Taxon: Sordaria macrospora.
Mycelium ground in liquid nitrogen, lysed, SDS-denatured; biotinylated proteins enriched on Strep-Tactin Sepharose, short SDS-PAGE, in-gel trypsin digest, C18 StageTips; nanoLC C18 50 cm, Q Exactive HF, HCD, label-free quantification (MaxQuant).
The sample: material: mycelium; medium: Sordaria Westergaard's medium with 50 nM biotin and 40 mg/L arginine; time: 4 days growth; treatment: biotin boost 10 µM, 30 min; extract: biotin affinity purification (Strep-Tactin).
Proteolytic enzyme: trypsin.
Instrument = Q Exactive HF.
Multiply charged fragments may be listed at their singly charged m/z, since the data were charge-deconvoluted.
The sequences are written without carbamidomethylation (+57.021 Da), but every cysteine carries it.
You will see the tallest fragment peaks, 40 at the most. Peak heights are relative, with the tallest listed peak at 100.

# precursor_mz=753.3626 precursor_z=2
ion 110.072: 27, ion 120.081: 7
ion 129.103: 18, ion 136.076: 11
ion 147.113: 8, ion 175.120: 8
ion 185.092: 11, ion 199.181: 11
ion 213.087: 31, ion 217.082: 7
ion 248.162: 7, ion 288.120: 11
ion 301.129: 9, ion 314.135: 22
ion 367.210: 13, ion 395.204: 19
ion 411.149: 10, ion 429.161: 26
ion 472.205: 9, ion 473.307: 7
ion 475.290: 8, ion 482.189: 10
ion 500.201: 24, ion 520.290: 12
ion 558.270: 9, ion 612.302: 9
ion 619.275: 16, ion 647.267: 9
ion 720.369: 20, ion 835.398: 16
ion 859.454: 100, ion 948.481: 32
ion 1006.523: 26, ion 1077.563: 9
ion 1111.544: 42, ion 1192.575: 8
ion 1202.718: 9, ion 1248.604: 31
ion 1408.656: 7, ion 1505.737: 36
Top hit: GSIHYLDAEFPTR
Match probability: 90%
Elemental formula: C68H100N18O21
Monoisotopic mass: 1504.7310 Da
Precursor error: -13.5 ppm
Share of listed intensity explained: 40%
Backbone bonds with an ion: 7 of 12
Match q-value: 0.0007
Protein match: Amine oxidase (SMACR_00731, A0A8S9A3S4)
Species: Sordaria macrospora
Ion assignments:
y9	1111.54
precursor	1505.74
y8	948.48
y10	1248.60
Imm-H	110.07
y6	720.37
b4	395.20
y7	835.40
a4	367.21
y4	520.29
Imm-Y	136.08
b5	558.27
y1	175.12
Imm-F	120.08
Likely co-fragmented peptide: PDTDAFPSAENLTK, 2+, precursor 753.36. Ions: y1 147.11, b2 213.09, y2 248.16, b3 314.14, b4 429.16, y4 475.29, b5 500.20, b6 647.27, y8 859.45, y9 1006.52, y10 1077.56, y13 1408.66